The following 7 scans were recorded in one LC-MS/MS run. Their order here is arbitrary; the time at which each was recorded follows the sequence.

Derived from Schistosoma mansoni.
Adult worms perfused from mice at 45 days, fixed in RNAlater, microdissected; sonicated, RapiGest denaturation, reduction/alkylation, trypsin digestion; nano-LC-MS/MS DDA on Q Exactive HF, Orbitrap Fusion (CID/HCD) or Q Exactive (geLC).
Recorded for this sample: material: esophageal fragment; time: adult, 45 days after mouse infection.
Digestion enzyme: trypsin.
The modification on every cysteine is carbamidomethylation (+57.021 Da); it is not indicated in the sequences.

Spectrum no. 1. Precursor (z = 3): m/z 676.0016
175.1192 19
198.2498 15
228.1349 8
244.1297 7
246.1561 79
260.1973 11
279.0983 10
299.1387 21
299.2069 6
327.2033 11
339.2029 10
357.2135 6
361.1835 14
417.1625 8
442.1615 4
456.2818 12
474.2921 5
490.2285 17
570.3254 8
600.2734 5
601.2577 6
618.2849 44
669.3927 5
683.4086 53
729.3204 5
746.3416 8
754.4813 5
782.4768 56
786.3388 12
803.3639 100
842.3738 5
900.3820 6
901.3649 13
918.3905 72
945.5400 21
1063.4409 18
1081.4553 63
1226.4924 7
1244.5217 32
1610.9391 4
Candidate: DKLVGGLVYYDGQQEDAR (99%)
Ions assigned: 175.1192 y_1, 246.1561 y_2, 361.1835 y_3, 490.2285 y_4, 618.2849 y_5, 746.3416 y_6, 803.3639 y_7, 918.3905 y_8, 1081.4553 y_9, 1244.5217 y_10, 244.1297 b_2, 357.2135 b_3, 456.2818 b_4, 570.3254 b_6, 683.4086 b_7, 782.4768 b_8, 945.5400 b_9, 600.2734 y_5-H2O, 601.2577 y_5-NH3, 729.3204 y_6-NH3, 786.3388 y_7-NH3, 900.3820 y_8-H2O, 901.3649 y_8-NH3, 1063.4409 y_9-H2O, 339.2029 b_3-H2O, 754.4813 a_8, 228.1349 internal-GGL, 279.0983 internal-YD, 327.2033 internal-LVGG, 442.1615 internal-YYD
Elution time: 48.2 minutes

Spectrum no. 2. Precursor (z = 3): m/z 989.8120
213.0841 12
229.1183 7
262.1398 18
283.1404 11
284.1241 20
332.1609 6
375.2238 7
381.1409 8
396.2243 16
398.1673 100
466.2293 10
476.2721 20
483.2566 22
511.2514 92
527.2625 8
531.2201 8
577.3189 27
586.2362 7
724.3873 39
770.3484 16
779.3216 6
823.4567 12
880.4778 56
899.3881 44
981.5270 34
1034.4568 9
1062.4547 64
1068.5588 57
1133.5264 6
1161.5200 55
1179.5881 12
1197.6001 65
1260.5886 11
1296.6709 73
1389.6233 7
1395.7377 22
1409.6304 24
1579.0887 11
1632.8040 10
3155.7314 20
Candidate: DPANIPWDKDGAEYVVESTGVFTTIDK (99%)
Ions assigned: 262.1398 y_2, 375.2238 y_3, 476.2721 y_4, 577.3189 y_5, 724.3873 y_6, 823.4567 y_7, 880.4778 y_8, 981.5270 y_9, 1068.5588 y_10, 1197.6001 y_11, 1296.6709 y_12, 1395.7377 y_13, 213.0841 b_2, 284.1241 b_3, 398.1673 b_4, 511.2514 b_5, 1409.6304 b_13, 1179.5881 y_11-H2O, 381.1409 b_4-NH3, 483.2566 a_5, 229.1183 internal-VE, 283.1404 internal-PAN, 396.2243 internal-PANI, 527.2625 internal-PWDK
Elution time: 73.5 minutes

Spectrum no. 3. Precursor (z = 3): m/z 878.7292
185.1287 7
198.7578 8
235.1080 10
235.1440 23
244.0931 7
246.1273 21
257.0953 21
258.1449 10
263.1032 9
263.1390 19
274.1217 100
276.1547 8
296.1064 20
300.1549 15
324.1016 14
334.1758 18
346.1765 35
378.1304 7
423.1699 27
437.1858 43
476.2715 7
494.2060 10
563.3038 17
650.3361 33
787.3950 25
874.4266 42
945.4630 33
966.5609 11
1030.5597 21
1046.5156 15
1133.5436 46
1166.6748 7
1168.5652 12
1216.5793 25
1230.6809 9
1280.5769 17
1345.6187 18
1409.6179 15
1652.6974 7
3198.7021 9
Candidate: LCYVALDFDQEM(+15.99)STASHSSSLEK (99%)
Ions assigned: 276.1547 y_2, 476.2715 y_4, 563.3038 y_5, 650.3361 y_6, 787.3950 y_7, 874.4266 y_8, 945.4630 y_9, 1046.5156 y_10, 1133.5436 y_11, 1280.5769 y_12, 1409.6179 y_13, 1652.6974 y_15, 274.1217 b_2, 437.1858 b_3, 258.1449 y_2-H2O, 1216.5793 y_12-CH4SO, 1345.6187 y_13-CH4SO, 246.1273 a_2, 185.1287 internal-AL, 235.1080 internal-DF-CO, 235.1440 internal-YV-CO, 244.0931 internal-DQ, 263.1032 internal-DF, 263.1390 internal-YV, 296.1064 internal-CY-CO, 300.1549 internal-ALD, 324.1016 internal-CY, 334.1758 internal-YVA, 378.1304 internal-DFD, 423.1699 internal-CYV, 494.2060 internal-CYVA
Elution time: 51.9 minutes

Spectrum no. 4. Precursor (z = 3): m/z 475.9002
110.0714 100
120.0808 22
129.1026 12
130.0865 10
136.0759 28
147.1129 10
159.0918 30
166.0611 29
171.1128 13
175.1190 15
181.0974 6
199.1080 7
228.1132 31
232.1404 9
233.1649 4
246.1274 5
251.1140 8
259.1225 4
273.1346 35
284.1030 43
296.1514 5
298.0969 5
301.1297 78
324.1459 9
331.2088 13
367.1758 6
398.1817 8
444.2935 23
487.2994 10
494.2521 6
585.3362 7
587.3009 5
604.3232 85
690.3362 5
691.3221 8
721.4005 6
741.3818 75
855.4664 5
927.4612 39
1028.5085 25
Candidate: YHPTWHCIVGR (99%)
Ions assigned: 175.1190 y_1, 232.1404 y_2, 331.2088 y_3, 444.2935 y_4, 604.3232 y_5, 741.3818 y_6, 927.4612 y_7, 1028.5085 y_8, 301.1297 b_2, 398.1817 b_3, 587.3009 y_5-NH3, 273.1346 a_2, 171.1128 internal-PT-CO, 181.0974 internal-PT-H2O, 199.1080 internal-PT, 296.1514 internal-WH-CO, 298.0969 internal-HC, 324.1459 internal-WH, 110.0714 imm. H, 136.0759 imm. Y, 159.0918 imm. W
Elution time: 37.9 minutes

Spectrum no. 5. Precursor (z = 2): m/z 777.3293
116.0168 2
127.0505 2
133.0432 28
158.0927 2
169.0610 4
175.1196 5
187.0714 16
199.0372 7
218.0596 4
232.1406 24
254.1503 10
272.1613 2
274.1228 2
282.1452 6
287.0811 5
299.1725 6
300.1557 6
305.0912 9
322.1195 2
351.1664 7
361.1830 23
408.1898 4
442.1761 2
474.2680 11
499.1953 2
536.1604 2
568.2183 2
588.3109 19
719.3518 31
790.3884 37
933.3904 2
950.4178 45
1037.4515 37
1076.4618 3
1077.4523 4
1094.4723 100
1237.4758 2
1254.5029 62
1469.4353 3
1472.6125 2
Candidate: EGICGSCAMNIEGR (99%)
Ions assigned: 175.1196 y_1, 232.1406 y_2, 361.1830 y_3, 474.2680 y_4, 588.3109 y_5, 719.3518 y_6, 790.3884 y_7, 950.4178 y_8, 1037.4515 y_9, 1094.4723 y_10, 1254.5029 y_11, 187.0714 b_2, 300.1557 b_3, 158.0927 y_1-NH3, 933.3904 y_8-NH3, 1076.4618 y_10-H2O, 1077.4523 y_10-NH3, 1237.4758 y_11-NH3, 169.0610 b_2-H2O, 282.1452 b_3-H2O, 442.1761 b_4-H2O, 499.1953 b_5-H2O, 272.1613 a_3, 218.0596 internal-CG, 274.1228 internal-IC, 287.0811 internal-CGS-H2O, 305.0912 internal-CGS, 133.0432 imm. C(cam)
Elution time: 40.1 minutes

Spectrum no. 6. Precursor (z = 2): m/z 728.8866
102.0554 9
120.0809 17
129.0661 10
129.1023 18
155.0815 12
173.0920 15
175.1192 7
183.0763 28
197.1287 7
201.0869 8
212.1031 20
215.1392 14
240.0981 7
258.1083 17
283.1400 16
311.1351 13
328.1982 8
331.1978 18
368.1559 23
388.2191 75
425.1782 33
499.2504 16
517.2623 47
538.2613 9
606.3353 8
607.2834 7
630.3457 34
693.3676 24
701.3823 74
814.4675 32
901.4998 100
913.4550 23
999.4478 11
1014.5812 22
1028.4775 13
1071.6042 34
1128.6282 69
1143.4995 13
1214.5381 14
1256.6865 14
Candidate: EAGAGGLSIAIEGPSK (99%)
Ions assigned: 331.1978 y_3, 388.2191 y_4, 517.2623 y_5, 630.3457 y_6, 701.3823 y_7, 814.4675 y_8, 901.4998 y_9, 1014.5812 y_10, 1071.6042 y_11, 1128.6282 y_12, 1256.6865 y_14, 201.0869 b_2, 258.1083 b_3, 129.1023 y_1-H2O, 499.2504 y_5-H2O, 183.0763 b_2-H2O, 240.0981 b_3-H2O, 311.1351 b_4-H2O, 368.1559 b_5-H2O, 425.1782 b_6-H2O, 538.2613 b_7-H2O, 102.0554 a_1, 173.0920 a_2, 129.0661 internal-AG, 155.0815 internal-GP
Probable co-eluting peptide: ELADDGYSGFQVR (2+), giving 175.1192 y_1, 606.3353 y_5, 693.3676 y_6, 913.4550 y_8, 1028.4775 y_9, 1143.4995 y_10, 1214.5381 y_11
Elution time: 47.8 minutes

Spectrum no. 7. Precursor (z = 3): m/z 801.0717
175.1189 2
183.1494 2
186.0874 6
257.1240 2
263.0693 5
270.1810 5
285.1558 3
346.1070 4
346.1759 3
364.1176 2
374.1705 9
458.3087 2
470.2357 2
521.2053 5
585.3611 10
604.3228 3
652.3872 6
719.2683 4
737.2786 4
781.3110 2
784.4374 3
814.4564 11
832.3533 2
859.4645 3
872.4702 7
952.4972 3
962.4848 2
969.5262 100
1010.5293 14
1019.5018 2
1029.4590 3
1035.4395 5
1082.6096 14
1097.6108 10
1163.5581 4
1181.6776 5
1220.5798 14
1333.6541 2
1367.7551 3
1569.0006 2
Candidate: (-17.03)-QYVM(+15.99)DTLNAGQVIPGYGHAVLR (99%)
Ions assigned: 175.1189 y_1, 458.3087 y_4, 652.3872 y_6, 872.4702 y_8, 969.5262 y_9, 1082.6096 y_10, 1181.6776 y_11, 374.1705 b_3, 521.2053 b_4, 737.2786 b_6, 1035.4395 b_9, 952.4972 y_9-NH3, 719.2683 b_6-H2O, 832.3533 b_7-H2O, 346.1759 a_3, 186.0874 internal-NA, 257.1240 internal-AGQ, 263.0693 internal-M(+15.99)D, 285.1558 internal-GQV, 346.1070 internal-M(+15.99)DT-H2O, 364.1176 internal-M(+15.99)DT
Probable co-eluting peptide: VGIIGGSGFDDPDLLK (2+), giving 270.1810 b_3, 585.3611 y_5, 962.4848 y_8, 1019.5018 y_9, 1163.5581 y_11, 1220.5798 y_12, 1333.6541 y_13
Elution time: 63.9 minutes